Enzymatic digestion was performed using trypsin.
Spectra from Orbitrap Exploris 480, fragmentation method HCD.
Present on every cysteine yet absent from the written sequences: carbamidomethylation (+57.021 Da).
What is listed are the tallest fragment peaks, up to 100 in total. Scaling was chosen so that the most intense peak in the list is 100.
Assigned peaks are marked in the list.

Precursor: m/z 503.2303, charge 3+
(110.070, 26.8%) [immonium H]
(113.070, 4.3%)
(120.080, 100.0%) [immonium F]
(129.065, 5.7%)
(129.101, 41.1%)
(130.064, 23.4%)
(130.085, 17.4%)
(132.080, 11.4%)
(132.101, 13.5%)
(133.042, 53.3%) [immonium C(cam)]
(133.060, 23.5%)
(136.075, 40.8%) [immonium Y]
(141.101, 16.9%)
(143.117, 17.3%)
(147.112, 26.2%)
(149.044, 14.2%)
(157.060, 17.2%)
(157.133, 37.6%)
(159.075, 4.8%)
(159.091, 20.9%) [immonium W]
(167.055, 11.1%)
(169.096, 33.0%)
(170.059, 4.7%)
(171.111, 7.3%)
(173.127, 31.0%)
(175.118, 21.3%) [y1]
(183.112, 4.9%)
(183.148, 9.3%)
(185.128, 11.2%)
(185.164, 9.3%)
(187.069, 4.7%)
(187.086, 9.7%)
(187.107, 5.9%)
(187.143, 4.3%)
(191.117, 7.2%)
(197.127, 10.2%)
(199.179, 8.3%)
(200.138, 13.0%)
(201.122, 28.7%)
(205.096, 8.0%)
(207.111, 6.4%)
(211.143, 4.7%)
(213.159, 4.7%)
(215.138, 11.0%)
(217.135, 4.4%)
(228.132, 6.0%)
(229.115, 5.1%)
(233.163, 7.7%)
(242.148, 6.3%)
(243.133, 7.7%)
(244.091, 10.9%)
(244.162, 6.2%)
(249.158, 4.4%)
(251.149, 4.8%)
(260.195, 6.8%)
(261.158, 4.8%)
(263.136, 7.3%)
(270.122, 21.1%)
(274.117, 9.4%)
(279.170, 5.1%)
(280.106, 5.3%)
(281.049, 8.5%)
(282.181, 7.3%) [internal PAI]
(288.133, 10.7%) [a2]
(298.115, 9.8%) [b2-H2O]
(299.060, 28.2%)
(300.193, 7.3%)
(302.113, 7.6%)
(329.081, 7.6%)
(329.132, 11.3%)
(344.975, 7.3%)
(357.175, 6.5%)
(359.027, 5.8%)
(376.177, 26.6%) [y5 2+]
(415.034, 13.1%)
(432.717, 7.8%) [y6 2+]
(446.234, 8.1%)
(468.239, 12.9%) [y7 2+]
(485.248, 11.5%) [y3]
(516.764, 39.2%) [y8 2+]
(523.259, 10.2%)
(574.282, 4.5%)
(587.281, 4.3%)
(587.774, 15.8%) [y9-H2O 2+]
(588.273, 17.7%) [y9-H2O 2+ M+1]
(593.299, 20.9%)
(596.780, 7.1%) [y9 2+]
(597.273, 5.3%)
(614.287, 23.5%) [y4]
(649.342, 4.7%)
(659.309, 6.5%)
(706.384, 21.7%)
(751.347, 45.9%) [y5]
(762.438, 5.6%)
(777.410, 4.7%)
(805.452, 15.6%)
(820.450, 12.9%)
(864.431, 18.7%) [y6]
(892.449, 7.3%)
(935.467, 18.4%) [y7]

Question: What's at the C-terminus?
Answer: R, arginine.

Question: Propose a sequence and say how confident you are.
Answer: EWCPAIHEYFR
P(correct): 99%

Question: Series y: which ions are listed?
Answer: y1, y3, y4, y5, y6, y7, y8 and y9.

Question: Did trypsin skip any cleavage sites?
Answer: No missed cleavages.